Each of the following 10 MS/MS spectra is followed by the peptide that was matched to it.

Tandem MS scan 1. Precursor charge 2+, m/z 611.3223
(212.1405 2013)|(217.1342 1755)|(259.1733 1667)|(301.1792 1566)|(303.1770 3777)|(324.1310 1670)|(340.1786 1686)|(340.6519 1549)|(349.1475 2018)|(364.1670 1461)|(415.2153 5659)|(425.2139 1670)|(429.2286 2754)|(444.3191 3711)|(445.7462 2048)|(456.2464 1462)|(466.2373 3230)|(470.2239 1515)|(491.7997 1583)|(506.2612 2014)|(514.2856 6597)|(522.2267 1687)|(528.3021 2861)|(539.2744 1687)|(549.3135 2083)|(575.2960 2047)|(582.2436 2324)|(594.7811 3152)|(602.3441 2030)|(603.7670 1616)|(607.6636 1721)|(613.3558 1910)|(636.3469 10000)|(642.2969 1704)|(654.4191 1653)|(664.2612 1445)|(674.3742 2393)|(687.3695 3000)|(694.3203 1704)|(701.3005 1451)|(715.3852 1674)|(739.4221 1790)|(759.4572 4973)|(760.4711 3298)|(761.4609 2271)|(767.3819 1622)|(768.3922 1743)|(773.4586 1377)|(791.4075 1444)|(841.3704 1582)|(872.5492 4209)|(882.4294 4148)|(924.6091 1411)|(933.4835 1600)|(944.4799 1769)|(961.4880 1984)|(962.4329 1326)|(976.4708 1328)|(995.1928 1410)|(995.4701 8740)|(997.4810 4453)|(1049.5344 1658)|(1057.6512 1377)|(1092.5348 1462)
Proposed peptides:
1. ILNNMGLYAGR, probability 0.98
Modifications: none
Precursor mass error: -2.9 ppm
Stretches of unproven order: G6-L7, A9-R11
Identified fragments:
303.1770 → y3 +AGR
466.2373 → y4 +Y
636.3469 → y6 +GL
767.3819 → y7 +M
995.4701 → y9 +NN

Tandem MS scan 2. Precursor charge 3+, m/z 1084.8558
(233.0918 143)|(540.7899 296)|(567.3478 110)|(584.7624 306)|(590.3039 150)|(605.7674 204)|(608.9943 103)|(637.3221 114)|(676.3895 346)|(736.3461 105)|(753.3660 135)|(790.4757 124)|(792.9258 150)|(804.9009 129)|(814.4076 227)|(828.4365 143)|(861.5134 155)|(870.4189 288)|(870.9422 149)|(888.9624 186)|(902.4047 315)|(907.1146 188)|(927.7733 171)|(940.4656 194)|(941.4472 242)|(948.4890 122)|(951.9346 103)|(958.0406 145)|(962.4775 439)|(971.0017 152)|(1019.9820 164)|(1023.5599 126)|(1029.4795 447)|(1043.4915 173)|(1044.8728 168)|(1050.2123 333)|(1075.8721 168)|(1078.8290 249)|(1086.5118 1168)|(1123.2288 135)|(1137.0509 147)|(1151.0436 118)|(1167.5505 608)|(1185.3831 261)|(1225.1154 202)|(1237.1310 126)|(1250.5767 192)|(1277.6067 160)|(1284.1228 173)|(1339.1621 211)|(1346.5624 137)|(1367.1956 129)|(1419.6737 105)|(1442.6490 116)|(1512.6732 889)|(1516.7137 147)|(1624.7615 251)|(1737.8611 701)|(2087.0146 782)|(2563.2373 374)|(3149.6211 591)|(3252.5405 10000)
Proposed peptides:
1. VALMGGSHGGFLSC(cam)HLIGQYPETYSAC(cam)IAR, probability 0.90
Modifications: carbamidomethylation on C14 and carbamidomethylation on C27
Precursor mass error: +4.3 ppm
Stretches of unproven order: V1-M4, G5-H8, G9-S13, C14-L16, G18-Y20, P21-E22, T23-S25, A26-R30
Identified fragments:
590.3039 → y5
941.4472 → y8 +TYS
1167.5505 → y10 +PE
1019.9820 → y17^2
1250.5767 → y22^2
1419.6737 → y26^2
753.3660 → b8
1624.7615 → b16
1737.8611 → b17 +I
1043.4915 → b20^2 +GQY
1078.8290 → p-H2O^3
3252.5405 → p

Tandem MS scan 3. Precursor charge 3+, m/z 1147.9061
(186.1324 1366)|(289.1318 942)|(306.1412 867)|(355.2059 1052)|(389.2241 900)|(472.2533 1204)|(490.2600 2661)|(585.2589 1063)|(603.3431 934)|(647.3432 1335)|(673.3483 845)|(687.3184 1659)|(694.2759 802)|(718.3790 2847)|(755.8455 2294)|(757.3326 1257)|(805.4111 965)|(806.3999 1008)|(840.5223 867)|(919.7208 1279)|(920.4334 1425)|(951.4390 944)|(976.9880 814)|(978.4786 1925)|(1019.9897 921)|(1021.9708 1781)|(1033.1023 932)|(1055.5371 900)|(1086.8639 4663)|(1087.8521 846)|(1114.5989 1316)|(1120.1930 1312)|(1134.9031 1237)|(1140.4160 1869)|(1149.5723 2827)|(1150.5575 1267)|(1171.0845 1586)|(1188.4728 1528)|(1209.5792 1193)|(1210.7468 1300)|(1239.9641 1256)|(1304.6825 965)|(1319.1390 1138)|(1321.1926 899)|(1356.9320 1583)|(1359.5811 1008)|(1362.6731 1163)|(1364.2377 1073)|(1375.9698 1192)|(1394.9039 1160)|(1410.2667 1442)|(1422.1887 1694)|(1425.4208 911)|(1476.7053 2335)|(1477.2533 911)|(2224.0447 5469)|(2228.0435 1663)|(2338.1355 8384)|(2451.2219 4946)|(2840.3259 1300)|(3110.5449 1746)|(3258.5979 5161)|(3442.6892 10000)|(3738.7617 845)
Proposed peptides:
1. ALFGTIDSWLIWSLTGGIHGGVHC(cam)TDVTNASR, probability 0.90
Modifications: carbamidomethylation on C24
Precursor mass error: +0.8 ppm
Stretches of unproven order: A1-F3, I11-W12, S13-I18, G20-D26, V27-R32
Identified fragments:
647.3432 → y6
687.3184 → y13^2
755.8455 → y14^2 +H
1019.9897 → y20^2
2338.1355 → y22 +IW
2451.2219 → y23 +L
1319.1390 → y24^2 +W
1362.6731 → y25^2 +S
1476.7053 → y27^2 +ID
3110.5449 → y29 +GT
389.2241 → b4
490.2600 → b5 +T
603.3431 → b6 +I
718.3790 → b7 +D
805.4111 → b8 +S
472.2533 → b5-H2O

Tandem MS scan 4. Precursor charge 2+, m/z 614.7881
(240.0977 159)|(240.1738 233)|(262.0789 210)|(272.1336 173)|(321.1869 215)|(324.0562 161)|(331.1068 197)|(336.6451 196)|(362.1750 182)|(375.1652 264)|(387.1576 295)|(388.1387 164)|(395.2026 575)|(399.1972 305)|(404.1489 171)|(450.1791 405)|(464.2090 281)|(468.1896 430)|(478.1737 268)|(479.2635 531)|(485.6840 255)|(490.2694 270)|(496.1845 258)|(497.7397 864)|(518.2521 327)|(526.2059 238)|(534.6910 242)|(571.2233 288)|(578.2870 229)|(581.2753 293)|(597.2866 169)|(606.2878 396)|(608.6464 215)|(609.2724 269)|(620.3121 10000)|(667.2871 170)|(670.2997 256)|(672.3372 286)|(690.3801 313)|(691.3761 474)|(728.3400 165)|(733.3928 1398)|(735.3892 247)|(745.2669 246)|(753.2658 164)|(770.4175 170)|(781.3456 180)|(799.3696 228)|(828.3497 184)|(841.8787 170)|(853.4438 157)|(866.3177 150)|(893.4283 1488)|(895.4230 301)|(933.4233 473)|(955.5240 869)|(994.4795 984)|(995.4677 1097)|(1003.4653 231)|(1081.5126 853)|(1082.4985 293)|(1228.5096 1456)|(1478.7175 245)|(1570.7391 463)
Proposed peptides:
1. FSTC(cam)IPQGYR, probability 0.99
Modifications: carbamidomethylation on C4
Precursor mass error: -7.3 ppm
Stretches of unproven order: P6-Q7, G8-R10
Identified fragments:
395.2026 → y3 +GYR
620.3121 → y5 +PQ
733.3928 → y6 +I
893.4283 → y7 +C(cam)
994.4795 → y8 +T
497.7397 → y8^2
1081.5126 → y9 +S
496.1845 → b4
609.2724 → b5 +I
478.1737 → b4-H2O
468.1896 → a4
581.2753 → a5
606.2878 → p-NH3^2

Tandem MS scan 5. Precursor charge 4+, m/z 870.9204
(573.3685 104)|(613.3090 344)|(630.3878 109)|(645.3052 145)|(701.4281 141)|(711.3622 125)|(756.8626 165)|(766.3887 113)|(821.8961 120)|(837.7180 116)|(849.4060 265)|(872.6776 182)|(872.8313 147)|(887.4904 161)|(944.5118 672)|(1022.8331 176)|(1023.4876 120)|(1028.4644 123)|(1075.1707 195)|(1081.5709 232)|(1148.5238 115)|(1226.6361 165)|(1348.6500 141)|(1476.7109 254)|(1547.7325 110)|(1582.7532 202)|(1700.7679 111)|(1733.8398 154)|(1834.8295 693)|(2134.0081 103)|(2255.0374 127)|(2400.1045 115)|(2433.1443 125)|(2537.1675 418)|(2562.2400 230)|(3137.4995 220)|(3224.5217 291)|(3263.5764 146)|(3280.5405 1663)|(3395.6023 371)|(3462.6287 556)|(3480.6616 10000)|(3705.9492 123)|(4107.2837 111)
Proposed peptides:
1. SLGSADELFKHYQAVHDAGNDSGHGGEAGLALTR, probability 0.99
Modifications: none
Precursor mass error: +2.0 ppm
Stretches of unproven order: S1-L2, S4-K10, A18-D21, S22-G23, G26-E27, L30-R34
Identified fragments:
573.3685 → y5
630.3878 → y6 +G
701.4281 → y7 +A
887.4904 → y9 +GE
944.5118 → y10 +G
1081.5709 → y11 +H
613.3090 → y13^2 +SG
1582.7532 → y17
849.4060 → y18^2 +D
1834.8295 → y19 +H
645.3052 → y20^3 +V
1148.5238 → y23^2 +YQA
2433.1443 → y24 +H
1075.1707 → y31^3
3280.5405 → y32 +G
1348.6500 → b12
1476.7109 → b13 +Q
1547.7325 → b14 +A
2400.1045 → b23
2537.1675 → b24 +H

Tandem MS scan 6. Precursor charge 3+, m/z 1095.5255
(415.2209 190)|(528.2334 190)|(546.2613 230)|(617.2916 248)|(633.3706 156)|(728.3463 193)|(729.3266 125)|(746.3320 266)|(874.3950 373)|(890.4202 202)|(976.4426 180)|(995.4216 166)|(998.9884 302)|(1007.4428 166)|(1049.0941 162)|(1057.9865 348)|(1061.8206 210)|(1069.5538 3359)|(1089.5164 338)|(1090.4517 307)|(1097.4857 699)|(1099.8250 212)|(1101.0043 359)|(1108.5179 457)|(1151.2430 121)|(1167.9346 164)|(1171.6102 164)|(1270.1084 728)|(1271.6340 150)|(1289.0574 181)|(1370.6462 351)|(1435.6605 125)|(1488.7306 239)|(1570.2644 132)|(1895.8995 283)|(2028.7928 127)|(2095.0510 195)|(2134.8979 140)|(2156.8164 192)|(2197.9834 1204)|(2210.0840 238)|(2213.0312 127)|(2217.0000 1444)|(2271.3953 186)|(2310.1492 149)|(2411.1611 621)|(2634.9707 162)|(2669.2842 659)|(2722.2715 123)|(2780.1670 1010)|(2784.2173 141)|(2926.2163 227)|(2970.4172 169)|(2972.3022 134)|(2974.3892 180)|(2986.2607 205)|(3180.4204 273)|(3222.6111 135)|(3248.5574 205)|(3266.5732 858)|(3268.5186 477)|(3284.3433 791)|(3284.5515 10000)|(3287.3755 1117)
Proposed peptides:
1. ALETMAEQTTDVVHSPSTDTTPGPDTEAALAK, probability 0.90
Modifications: none
Precursor mass error: +4.4 ppm
Stretches of unproven order: A1-T4, T10-V13, H14-D19, P22-K32
Identified fragments:
1069.5538 → y11
1271.6340 → y13 +TT
1895.8995 → y19
2310.1492 → y23
2411.1611 → y24 +T
1270.1084 → y25^2 +Q
1435.6605 → y28^2 +MAE
415.2209 → b4
546.2613 → b5 +M
617.2916 → b6 +A
746.3320 → b7 +E
874.3950 → b8 +Q
1007.4428 → b19^2
1057.9865 → b20^2 +T
1108.5179 → b21^2 +T
2722.2715 → y27-NH3
890.4202 → b17-H2O^2
2197.9834 → b21-H2O
1089.5164 → p-H2O^3
3284.5515 → p

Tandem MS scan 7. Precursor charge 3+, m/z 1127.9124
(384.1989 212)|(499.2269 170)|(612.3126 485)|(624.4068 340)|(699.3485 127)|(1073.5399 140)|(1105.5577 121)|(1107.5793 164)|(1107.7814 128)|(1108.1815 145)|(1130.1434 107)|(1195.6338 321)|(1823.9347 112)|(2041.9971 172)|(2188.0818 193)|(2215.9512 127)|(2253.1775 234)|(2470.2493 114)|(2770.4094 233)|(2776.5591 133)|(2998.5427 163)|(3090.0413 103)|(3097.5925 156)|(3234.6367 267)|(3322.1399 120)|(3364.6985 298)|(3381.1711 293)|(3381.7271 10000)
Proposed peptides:
1. FHVDISLTQFIQEYSHLQPGDHLTDVTLK, probability 0.90
Modifications: none
Precursor mass error: +3.3 ppm
Stretches of unproven order: L7-E13, Y14-Q18, P19-K29
Identified fragments:
1195.6338 → y11
1823.9347 → y16
2770.4094 → y24
2998.5427 → y26 +DI
3097.5925 → y27 +V
3234.6367 → y28 +H
384.1989 → b3 +FHV
499.2269 → b4 +D
612.3126 → b5 +I
699.3485 → b6 +S
2041.9971 → b17-NH3
3381.7271 → p

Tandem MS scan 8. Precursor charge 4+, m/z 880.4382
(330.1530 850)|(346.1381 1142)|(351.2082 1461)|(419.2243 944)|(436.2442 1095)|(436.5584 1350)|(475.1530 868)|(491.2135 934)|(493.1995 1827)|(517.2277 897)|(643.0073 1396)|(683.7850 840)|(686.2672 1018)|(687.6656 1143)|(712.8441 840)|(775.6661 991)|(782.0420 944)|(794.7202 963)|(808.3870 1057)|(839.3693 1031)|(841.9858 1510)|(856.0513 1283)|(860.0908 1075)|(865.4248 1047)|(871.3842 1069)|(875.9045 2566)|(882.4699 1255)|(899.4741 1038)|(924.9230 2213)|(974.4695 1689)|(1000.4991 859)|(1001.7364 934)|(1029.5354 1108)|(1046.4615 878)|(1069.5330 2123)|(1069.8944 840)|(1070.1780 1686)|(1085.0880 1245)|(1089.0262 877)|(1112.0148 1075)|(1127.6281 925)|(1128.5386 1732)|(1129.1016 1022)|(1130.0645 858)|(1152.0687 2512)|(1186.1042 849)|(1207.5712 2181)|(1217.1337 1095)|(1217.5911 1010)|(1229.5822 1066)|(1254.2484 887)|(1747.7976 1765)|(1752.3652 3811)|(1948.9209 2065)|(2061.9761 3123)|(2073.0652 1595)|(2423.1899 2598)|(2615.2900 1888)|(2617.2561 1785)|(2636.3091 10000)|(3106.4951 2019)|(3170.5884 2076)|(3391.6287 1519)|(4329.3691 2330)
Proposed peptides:
1. QALVEFDTAIQEILVTHWHSDHSGGIVDIC(cam)K, probability 0.90
Modifications: carbamidomethylation on C30
Precursor mass error: -1.8 ppm
Stretches of unproven order: Q1-L3, V4-T8, A9-Q11, E12-I13, H17-W18, H19-D21, H22-K31
Identified fragments:
712.8441 → y13^2
1747.7976 → y15 +HW
924.9230 → y16^2 +T
974.4695 → y17^2 +V
687.6656 → y18^3 +L
1152.0687 → y20^2 +EI
2615.2900 → y23 +AIQ
1069.5330 → y28^3
1217.5911 → b21^2
1207.5712 → y21-NH3^2

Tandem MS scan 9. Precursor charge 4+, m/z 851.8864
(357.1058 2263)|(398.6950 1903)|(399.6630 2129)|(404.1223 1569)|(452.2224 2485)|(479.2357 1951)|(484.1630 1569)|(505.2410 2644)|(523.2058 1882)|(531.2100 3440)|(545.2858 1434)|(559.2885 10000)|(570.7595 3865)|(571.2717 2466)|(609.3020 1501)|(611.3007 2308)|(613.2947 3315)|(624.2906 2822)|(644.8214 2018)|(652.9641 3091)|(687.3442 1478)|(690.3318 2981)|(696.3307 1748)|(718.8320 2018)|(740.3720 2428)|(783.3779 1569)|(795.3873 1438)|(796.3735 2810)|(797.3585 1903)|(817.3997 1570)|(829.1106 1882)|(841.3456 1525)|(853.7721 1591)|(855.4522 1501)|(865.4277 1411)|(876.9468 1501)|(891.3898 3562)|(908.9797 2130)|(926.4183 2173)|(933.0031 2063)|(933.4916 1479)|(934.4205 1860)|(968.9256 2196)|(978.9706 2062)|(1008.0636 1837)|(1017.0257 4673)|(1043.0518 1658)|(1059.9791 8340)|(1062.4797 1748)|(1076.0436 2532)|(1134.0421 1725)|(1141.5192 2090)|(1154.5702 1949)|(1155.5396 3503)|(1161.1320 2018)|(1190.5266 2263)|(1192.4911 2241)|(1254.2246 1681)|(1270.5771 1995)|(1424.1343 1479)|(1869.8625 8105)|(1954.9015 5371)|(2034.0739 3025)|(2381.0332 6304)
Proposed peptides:
1. KHDEVWMVDFYSPWC(cam)HPC(cam)QVLMPEWK, probability 0.90
Modifications: carbamidomethylation on C15 and carbamidomethylation on C18
Precursor mass error: +2.6 ppm
Stretches of unproven order: K1-V5, F10-Y11, P13-L21, P23-K26
Identified fragments:
559.2885 → y4
690.3318 → y5 +M
934.4205 → y14^2
1954.9015 → y15 +S
1190.5266 → y18^2 +DFY
609.3020 → b5
795.3873 → b6 +W
926.4183 → b7 +M
570.7595 → b9^2 +VD
968.9256 → y15-H2O^2
1270.5771 → b10-NH3

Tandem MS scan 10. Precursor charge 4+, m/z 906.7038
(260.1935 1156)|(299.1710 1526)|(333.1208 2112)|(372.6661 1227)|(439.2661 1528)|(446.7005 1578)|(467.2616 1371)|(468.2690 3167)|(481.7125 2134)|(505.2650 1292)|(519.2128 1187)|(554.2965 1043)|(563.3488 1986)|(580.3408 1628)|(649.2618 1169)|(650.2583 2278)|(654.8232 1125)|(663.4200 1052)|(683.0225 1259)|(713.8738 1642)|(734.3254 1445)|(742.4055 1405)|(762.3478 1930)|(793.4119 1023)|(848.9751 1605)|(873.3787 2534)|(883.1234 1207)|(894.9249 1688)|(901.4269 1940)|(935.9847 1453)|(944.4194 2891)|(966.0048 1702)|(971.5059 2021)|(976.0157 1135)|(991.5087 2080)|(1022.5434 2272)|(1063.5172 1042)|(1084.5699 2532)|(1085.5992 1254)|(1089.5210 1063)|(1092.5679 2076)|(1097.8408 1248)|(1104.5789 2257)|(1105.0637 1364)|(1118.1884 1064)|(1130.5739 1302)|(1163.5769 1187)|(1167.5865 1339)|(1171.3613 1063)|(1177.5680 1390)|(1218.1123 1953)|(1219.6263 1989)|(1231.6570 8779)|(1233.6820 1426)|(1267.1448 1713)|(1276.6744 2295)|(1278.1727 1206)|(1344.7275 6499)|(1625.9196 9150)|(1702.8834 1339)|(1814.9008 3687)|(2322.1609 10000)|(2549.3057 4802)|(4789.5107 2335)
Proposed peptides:
1. TAC(cam)TNTLEALNLDYLDLYLIHWPMGFKPGEK, probability 0.90
Modifications: carbamidomethylation on C3
Precursor mass error: +0.6 ppm
Stretches of unproven order: T1-C3, T4-T6, E8-L10, D13-Y14, D16-L17, Y18-L19, I20-K31
Identified fragments:
713.8738 → y12^2
1702.8834 → y14 +YL
966.0048 → y16^2 +DL
1022.5434 → y17^2 +L
2322.1609 → y19 +DY
1218.1123 → y20^2 +L
2549.3057 → y21 +N
333.1208 → b3 +TAC(cam)
649.2618 → b6 +TNT
762.3478 → b7 +L
873.3787 → b8-H2O
944.4194 → b9-H2O
299.1710 → internal ALN
505.2650 → internal LDYL

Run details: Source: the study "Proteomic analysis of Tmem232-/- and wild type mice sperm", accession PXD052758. Organism: Mus musculus. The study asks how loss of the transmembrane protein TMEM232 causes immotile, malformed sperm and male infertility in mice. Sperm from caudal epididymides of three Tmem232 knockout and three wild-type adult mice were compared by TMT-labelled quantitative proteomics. Proteins were proteolysed with trypsin. Instrument | timsTOF Pro. Note that fragments of known charge are reported as if singly charged.